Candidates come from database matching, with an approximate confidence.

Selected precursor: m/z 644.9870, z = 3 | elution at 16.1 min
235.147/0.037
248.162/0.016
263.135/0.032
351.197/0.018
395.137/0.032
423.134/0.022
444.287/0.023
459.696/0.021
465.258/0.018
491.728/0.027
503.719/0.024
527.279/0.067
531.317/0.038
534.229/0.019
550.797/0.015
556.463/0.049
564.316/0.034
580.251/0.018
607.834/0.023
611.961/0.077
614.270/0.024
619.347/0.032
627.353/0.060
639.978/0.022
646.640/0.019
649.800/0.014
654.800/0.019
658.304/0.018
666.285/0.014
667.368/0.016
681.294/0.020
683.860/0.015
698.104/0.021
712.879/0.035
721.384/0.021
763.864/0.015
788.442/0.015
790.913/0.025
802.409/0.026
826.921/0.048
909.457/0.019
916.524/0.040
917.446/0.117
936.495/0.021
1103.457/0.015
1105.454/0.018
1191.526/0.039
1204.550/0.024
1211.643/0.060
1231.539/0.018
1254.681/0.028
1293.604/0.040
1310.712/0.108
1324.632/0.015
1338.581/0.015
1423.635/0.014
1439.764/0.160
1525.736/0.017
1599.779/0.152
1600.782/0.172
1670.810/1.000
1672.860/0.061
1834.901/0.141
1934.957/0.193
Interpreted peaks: y2 (248.162), y4 (444.287), y5 (531.317), y8 (788.442), y9 (916.524), y11 (1211.643), y12 (1310.712), y13 (1439.764), y14 (1599.779), y15 (1670.810), y16++ (917.446), b2 (263.135), b11++ (658.304), y15-H2O++ (826.921), b11-NH3++ (649.800), a2 (235.147), int(YAC[+57.0215]) (395.137), y14 iso1 (1600.782)
First choice: VYAC[+57.0215]EVTH[+57.0215]QGLSSPVTK
ID confidence: likely
Not ruled out: nothing close

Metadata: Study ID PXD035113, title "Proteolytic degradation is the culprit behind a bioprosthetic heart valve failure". The sample originates from Homo sapiens. The study asks which factors drive structural valve deterioration of bioprosthetic heart valves fixed with ethylene glycol diglycidyl ether (EGDE) instead of glutaraldehyde. Proteomes of EGDE-treated bioprosthetic valves explanted because of structural valve deterioration were compared with native aortic valves excised for calcific aortic valve disease. Leaflet tissue homogenised in T-PER with protease inhibitors, acetone precipitation, urea, DTT/iodoacetamide, trypsin digestion, C18 ZipTip desalting; nanoUHPLC C18 (Bruker Fifteen column), timsTOF Pro DDA-PASEF, positive mode. Proteins were digested with trypsin.